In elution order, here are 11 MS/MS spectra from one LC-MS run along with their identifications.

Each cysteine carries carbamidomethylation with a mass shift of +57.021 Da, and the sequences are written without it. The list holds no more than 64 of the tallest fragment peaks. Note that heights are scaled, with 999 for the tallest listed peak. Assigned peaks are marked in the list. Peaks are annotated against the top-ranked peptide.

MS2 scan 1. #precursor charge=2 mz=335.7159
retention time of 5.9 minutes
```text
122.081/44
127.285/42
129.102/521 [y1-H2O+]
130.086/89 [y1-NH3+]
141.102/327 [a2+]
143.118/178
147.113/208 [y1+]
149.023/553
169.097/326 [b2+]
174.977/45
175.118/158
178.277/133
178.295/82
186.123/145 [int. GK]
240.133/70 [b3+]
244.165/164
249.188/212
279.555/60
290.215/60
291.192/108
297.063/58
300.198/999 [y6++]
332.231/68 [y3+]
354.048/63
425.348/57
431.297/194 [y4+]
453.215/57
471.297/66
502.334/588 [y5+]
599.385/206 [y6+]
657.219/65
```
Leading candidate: APAVGKK
Est. probability: 95%
Other candidates: none

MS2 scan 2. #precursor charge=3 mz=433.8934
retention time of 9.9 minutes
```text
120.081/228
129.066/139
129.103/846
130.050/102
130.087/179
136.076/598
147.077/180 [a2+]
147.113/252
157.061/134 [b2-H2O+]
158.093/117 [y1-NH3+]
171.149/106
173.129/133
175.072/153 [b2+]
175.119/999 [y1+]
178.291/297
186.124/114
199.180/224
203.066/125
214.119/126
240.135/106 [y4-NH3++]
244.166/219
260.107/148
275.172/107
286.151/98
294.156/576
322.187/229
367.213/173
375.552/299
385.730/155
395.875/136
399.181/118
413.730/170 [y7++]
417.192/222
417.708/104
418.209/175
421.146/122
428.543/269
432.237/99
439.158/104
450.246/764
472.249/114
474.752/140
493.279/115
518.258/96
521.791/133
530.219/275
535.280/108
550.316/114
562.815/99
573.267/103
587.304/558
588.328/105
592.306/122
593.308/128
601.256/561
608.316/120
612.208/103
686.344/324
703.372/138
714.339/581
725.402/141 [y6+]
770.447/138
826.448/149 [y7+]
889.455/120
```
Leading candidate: SSDALTTQHALR
Est. probability: 90%
Other candidates: none

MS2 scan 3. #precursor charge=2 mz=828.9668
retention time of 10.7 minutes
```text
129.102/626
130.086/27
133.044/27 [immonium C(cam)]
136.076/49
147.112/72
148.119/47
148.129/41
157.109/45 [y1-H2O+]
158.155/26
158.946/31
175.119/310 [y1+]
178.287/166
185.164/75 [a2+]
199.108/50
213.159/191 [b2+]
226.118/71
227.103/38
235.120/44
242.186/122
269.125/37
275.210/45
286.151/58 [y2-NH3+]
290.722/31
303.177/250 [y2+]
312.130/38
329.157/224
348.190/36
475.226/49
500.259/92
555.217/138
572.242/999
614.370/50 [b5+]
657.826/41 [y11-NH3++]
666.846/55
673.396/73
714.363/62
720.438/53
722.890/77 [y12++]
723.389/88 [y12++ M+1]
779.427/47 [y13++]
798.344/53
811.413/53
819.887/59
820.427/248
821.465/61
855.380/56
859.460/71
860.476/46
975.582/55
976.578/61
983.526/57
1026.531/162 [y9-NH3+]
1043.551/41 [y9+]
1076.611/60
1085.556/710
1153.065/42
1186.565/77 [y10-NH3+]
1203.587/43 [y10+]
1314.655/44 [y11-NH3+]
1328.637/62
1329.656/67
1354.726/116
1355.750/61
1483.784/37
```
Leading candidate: VIIKCPTSGRLEQR
Est. probability: 90%
Other candidates: none

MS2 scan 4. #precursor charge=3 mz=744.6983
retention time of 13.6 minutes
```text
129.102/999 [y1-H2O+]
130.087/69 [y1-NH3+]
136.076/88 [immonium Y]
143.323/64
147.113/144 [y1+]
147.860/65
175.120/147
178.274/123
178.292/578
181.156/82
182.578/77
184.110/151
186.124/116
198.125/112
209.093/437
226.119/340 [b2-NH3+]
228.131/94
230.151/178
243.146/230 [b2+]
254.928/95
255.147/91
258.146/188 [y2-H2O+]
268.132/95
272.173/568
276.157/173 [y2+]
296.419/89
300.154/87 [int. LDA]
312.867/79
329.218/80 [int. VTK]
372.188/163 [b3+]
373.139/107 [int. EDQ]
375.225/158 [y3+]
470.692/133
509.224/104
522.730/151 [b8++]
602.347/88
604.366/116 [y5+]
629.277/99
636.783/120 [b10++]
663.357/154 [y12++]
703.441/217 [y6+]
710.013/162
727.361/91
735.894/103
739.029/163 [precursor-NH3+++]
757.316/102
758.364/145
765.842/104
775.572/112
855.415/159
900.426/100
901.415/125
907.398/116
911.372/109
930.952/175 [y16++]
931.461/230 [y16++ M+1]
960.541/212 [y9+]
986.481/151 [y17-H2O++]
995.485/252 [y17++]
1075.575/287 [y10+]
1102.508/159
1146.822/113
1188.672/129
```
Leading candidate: NKEDQYEHLDAADVTKVEK
Est. probability: 99%
Other candidates: none

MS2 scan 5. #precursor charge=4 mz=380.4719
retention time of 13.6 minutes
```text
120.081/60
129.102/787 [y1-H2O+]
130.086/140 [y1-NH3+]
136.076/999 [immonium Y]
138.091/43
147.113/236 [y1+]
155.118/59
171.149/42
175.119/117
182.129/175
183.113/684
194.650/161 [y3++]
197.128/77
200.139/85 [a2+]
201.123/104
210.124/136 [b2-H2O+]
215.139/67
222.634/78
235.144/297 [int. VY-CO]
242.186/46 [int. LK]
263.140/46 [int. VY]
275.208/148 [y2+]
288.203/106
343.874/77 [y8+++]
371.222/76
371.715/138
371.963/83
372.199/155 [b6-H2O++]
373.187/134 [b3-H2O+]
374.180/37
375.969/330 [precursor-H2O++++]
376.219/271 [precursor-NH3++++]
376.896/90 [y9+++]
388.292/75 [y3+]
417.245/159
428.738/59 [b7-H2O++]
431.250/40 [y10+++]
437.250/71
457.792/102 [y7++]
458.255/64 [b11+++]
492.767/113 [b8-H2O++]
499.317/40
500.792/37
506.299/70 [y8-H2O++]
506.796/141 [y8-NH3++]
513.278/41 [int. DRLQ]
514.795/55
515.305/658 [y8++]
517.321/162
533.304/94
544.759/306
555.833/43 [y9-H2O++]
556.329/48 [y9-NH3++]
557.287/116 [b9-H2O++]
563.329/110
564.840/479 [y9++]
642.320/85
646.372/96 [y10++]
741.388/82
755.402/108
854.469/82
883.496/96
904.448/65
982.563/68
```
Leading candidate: QVYVDRLQELKK
Est. probability: 99%
Other candidates: none

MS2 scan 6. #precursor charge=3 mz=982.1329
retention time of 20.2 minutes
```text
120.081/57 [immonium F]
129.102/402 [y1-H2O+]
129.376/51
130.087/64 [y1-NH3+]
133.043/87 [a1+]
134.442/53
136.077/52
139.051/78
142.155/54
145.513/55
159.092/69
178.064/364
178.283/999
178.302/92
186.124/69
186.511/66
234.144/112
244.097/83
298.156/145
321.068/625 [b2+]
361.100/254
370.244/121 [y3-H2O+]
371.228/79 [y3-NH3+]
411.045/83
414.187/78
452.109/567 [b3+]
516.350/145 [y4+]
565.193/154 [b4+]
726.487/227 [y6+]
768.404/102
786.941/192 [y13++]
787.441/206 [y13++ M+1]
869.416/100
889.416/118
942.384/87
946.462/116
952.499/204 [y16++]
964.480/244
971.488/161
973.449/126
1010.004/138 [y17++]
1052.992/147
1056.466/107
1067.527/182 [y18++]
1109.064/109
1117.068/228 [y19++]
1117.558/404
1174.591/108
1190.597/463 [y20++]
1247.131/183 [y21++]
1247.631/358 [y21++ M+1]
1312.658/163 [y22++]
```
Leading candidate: CCMLFVDDMAEPRETPEHPLKQLK
Est. probability: 90%
Other candidates: none

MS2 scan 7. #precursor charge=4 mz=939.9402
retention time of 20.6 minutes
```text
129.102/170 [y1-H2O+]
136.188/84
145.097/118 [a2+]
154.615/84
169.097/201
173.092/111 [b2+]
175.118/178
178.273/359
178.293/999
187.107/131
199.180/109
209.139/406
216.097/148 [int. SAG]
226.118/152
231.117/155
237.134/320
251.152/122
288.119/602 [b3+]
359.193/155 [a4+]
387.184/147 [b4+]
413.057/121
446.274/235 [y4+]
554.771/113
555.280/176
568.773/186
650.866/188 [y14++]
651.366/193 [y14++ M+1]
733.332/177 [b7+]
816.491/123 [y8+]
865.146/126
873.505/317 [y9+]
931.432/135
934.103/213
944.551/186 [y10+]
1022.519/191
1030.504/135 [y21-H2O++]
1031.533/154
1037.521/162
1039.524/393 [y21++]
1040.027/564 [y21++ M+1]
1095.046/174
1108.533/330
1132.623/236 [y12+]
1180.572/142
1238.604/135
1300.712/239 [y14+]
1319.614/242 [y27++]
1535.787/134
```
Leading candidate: TADVSQMLLCSADDGDPHTSPEEPATSAGATVVGNKK
Est. probability: 90%
Other candidates: none

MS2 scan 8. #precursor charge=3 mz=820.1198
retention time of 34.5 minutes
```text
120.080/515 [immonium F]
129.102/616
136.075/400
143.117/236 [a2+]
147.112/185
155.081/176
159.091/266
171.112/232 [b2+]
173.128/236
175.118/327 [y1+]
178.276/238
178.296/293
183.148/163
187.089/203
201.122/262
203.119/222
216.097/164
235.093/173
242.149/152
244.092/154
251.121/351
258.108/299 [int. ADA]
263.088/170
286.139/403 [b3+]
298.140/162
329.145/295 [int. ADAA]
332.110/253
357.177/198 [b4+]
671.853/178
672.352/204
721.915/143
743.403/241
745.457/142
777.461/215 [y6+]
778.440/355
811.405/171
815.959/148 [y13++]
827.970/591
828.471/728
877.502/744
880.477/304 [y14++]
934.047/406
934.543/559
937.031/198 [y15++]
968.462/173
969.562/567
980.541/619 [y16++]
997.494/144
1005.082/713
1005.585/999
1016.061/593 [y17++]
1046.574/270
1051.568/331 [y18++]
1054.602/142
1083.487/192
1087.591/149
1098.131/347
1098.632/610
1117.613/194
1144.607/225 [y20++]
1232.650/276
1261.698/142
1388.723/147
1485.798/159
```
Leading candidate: VADAAASLEQQLEQVKLTLFQR
Est. probability: 90%
Other candidates: MMSVAALVVNFSQPIAGRPSLLR isolated at M+1 5%
More than one sequence is compatible with the scan.

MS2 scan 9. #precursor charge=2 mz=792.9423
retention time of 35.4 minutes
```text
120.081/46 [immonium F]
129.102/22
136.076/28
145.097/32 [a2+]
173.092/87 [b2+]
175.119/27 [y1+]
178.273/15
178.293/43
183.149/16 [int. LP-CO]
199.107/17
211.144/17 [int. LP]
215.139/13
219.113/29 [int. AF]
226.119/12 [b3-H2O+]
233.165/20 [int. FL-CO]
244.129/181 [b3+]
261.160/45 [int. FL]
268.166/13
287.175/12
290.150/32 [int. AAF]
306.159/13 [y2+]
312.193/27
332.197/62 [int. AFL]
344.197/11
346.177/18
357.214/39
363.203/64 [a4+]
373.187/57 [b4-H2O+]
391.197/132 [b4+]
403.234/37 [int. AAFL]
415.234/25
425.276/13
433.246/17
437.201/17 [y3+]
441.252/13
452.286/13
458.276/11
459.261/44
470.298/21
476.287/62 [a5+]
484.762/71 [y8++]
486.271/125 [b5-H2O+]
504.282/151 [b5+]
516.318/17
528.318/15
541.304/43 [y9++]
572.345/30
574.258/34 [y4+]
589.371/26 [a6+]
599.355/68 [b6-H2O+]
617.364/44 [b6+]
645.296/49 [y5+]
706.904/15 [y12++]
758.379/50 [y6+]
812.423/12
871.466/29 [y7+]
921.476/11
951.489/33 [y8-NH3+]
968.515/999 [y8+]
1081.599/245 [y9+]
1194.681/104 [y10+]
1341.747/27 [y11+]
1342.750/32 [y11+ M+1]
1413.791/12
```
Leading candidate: TAAFLLPILAHMMR
Est. probability: 99%
Other candidates: none

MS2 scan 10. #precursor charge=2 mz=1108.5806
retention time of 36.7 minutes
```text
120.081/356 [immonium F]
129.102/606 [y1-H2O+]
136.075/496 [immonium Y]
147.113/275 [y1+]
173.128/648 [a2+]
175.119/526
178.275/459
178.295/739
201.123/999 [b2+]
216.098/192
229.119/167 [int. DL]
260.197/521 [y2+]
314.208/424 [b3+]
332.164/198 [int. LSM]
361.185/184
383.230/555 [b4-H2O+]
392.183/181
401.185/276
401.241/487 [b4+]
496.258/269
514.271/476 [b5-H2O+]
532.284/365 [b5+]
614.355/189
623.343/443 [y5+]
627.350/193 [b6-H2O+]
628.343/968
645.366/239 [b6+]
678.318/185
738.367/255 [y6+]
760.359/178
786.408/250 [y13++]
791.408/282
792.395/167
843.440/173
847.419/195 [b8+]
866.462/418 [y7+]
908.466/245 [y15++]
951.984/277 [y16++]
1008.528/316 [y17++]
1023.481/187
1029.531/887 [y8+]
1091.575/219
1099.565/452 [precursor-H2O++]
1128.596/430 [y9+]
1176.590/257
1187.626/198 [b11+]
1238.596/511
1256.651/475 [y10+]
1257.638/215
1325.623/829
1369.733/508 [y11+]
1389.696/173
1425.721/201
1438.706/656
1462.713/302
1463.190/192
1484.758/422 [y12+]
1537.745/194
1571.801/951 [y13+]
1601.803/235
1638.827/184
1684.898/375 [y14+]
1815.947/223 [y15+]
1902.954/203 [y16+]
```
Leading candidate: SLLSMLSDLQVYKDSFELK
Est. probability: 99%
Other candidates: none

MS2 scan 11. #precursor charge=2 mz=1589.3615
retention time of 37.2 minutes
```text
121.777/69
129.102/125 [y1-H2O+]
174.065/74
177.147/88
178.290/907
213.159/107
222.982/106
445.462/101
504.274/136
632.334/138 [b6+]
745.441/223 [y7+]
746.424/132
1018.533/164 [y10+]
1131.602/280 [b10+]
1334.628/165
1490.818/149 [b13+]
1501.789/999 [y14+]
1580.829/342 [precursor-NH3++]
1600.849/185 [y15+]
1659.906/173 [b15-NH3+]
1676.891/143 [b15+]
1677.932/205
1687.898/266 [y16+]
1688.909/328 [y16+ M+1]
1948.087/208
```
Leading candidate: IQGLYGIKEEVFLSVPCILGESGISDIIK
Est. probability: 90%
Other candidates: none

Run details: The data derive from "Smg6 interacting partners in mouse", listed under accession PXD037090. Species: Mus musculus. The study asks how the NMD endonuclease SMG6 acts in male germ cells and whether it links to the chromatoid body and the piRNA pathway. Testis lysates from adult mice were immunoprecipitated with anti-SMG6, anti-SMG7 or rabbit IgG control, and the bound proteins were identified by mass spectrometry. Digestion enzyme: trypsin. Tandem mass spectra were obtained on LTQ Orbitrap Elite by means of HCD fragmentation.